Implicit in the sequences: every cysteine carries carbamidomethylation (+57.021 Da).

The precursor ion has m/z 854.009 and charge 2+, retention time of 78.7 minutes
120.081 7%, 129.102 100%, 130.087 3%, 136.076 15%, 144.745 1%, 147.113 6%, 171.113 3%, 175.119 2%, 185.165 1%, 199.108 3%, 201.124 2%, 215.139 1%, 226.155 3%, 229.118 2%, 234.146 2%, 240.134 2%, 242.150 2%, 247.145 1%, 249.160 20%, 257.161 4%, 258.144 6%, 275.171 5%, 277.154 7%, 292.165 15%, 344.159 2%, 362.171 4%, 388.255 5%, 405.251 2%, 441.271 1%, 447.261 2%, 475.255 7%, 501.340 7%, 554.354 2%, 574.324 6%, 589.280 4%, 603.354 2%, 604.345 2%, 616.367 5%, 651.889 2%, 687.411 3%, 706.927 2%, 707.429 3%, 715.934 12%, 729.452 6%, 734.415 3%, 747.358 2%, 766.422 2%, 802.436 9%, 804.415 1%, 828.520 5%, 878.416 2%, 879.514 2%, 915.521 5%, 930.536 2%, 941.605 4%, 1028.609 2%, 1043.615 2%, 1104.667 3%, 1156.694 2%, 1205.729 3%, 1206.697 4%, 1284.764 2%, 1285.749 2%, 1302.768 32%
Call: LYKPTYLVLDILQK 99%
PTMs: none | Chemical formula: C83H135N17O21 | Intensity explained: 83% | Cleavages seen: 11 of 13 | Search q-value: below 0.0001 | Observed mass: 1706.003 Da | Residues the ladder does not order: L1-Y2, P4-T5
Peaks accounted for: y1-H2O = 129.102, y1-NH3 = 130.087, Y immonium = 136.076, y1 = 147.113, PT-CO internal = 171.113, PT internal = 199.108, LD-CO internal = 201.124, KP internal = 226.155, LD internal = 229.118, LQ internal = 242.150, a2 = 249.160, y2-H2O = 257.161, y2-NH3 = 258.144, y2 = 275.171, b2 = 277.154, YK internal = 292.165, PTY-H2O internal = 344.159, PTY internal = 362.171, y3 = 388.255, b3 = 405.251, LVLD internal = 441.271, PTYL internal = 475.255, y4 = 501.340, PTYLV internal = 574.324, b5 = 603.354, y5 = 616.367, y11^2 = 651.889, PTYLVL internal = 687.411, y12-H2O^2 = 706.927, y12-NH3^2 = 707.429, y12^2 = 715.934, y6 = 729.452, b6 = 766.422, y7 = 828.520, y8 = 941.605, y9 = 1104.667, y11-H2O = 1284.764, y11-NH3 = 1285.749, y11 = 1302.768

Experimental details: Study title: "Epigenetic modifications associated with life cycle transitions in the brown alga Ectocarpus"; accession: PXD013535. The sample was taken from Ectocarpus siliculosus. Sample details: strain: Ec32; material: histones from isolated nuclei; extract: acid-extracted histones, SDS-PAGE gel band, protease digest. Digestion of the proteins employed trypsin. How were the spectra acquired? On Q Exactive HF-X, using HCD.